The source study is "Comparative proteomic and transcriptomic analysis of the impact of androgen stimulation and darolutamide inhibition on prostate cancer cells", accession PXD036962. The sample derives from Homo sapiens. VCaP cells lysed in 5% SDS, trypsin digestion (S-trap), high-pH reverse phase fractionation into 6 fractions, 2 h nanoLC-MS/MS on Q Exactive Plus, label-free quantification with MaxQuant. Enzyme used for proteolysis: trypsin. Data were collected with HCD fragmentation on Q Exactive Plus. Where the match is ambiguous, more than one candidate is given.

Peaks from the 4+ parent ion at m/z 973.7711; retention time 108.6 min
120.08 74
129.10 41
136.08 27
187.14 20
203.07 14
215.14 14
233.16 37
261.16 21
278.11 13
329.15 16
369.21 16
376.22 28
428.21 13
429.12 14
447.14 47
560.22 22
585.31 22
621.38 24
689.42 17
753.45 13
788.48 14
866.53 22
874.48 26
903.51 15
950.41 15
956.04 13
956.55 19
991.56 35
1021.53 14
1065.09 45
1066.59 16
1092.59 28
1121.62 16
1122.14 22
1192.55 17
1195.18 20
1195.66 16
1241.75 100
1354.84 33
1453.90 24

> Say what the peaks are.
376.22,y3 +TQK
689.42,y6 +SLL
788.48,y7 +V
903.51,y8 +D
1241.75,y11 +PLK
621.38,y11^2
1354.84,y12 +I
1453.90,y13 +V
956.04,y17^2
991.56,y18^2 +A
1065.09,y19^2 +F
1121.62,y20^2 +I
1195.18,y21^2 +F
203.07,b2 +DS
447.14,b4 +ED
560.22,b5 +I
950.41,b8 +YNL
1192.55,b10 +KN
129.10,y1-H2O
429.12,b4-H2O
187.14,int. TL-CO
215.14,int. TL
233.16,int. LF-CO
261.16,int. LF
278.11,int. YN
329.15,int. NDV
428.21,int. NDVV
120.08,imm F
136.08,imm Y

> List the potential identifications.
DSEDIYNLKNPTLFIFAENDVVIPLKDVSLLTQK
Reliability: high, 99%

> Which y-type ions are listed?
y3, y6, y7, y8, y11, y12, y13, y17, y18, y19, y20 and y21.